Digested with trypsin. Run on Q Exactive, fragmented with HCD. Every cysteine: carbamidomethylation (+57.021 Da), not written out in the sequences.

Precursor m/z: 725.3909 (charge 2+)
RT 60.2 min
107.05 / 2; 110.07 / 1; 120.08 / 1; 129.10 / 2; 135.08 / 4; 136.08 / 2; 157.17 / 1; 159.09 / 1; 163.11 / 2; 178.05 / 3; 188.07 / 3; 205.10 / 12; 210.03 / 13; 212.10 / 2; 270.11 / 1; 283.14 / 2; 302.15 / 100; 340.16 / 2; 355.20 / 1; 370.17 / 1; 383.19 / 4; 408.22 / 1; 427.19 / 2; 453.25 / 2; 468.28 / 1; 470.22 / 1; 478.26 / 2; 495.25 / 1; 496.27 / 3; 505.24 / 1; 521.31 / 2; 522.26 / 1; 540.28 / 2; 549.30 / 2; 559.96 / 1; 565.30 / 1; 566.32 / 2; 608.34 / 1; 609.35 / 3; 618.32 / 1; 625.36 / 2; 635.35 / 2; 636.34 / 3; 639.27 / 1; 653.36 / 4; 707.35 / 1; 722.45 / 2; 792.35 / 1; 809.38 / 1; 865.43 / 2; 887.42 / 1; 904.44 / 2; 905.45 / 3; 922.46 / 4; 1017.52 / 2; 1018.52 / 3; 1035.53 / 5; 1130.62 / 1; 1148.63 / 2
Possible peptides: {"LLGPNASPDGLIPW": "99%"}
PTMs: none
Chemical formula: C68H104N16O19
Calculated mass: 1448.7664 Da
Precursor error: +0.6 ppm
Matched intensity: 72%
Bonds covered: 7 of 13
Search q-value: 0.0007
From protein: Signal transducer and activator of transcription 1-alpha/beta (STAT1, P42224)
Location: 526-539
Taxon: Homo sapiens
Specificity: one end was not made by the enzyme
Order taken from the database: L1-A6, P8-D9
Explained peaks:
159.09: imm. W
205.10: y1
212.10: internal PN
270.11: internal PDG
283.14: internal PNA
302.15: y2
340.16: internal GPNA
370.17: internal PNAS
383.19: internal PDGL
478.26: b5-NH3
496.27: internal PDGLI
549.30: b6-NH3
566.32: b6
625.36: a7
635.35: b7-H2O
636.34: b7-NH3
653.36: b7
865.43: b9
904.44: b10-H2O
905.45: b10-NH3
922.46: b10
1017.52: b11-H2O
1018.52: b11-NH3
1035.53: b11
1130.62: b12-H2O
1148.63: b12